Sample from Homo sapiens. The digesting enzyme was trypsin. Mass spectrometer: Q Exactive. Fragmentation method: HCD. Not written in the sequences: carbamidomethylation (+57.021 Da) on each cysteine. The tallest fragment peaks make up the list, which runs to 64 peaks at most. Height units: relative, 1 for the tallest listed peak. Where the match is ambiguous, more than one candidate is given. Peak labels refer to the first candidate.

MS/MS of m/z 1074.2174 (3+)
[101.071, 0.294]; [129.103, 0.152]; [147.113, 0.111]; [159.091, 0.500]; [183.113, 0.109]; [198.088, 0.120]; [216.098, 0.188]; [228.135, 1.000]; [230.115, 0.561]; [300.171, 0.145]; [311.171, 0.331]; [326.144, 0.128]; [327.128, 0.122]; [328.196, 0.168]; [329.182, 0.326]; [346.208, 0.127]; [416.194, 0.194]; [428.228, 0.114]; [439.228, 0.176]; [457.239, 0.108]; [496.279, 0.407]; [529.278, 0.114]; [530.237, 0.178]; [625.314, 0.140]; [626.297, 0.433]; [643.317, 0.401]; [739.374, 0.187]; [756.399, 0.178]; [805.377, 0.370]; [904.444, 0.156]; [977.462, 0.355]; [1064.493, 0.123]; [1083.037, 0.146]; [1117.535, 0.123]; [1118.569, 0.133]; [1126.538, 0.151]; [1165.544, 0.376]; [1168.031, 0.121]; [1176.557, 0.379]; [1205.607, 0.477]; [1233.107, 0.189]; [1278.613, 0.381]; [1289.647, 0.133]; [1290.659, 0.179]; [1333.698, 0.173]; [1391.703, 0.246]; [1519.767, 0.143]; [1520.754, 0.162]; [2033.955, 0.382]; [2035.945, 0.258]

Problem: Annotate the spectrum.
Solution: imm(Q) (101.071) | y(1)-H2O (129.103) | y(1) (147.113) | imm(W) (159.091) | NT-H2O internal (198.088) | NT internal (216.098) | b(2) (228.135) | b(3)-H2O (311.171) | b(3) (329.182) | QWL internal (428.228) | b(4)-H2O (439.228) | b(4) (457.239) | y(4) (496.279) | b(5)-H2O (625.314) | b(5)-NH3 (626.297) | b(5) (643.317) | b(6)-NH3 (739.374) | b(6) (756.399) | y(7) (805.377) | y(8) (904.444) | y(21)-NH3^2 (1117.535) | y(10) (1118.569) | y(22)-NH3^2 (1168.031) | y(22)^2 (1176.557) | y(11) (1205.607) | y(23)^2 (1233.107) | y(24)^2 (1289.647) | y(12) (1333.698) | y(13) (1519.767)

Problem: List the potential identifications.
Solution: INTQWLLTSGTTEANAWKSTLVGHDTFTK
Conf.: high, 99%
Other possibilities: none in contention

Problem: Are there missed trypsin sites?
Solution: 1, located after K18.

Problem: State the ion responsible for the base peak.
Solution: The peak at m/z 228.135 is assigned to b(2), which represents the first 2 residues (IN), charge 1+.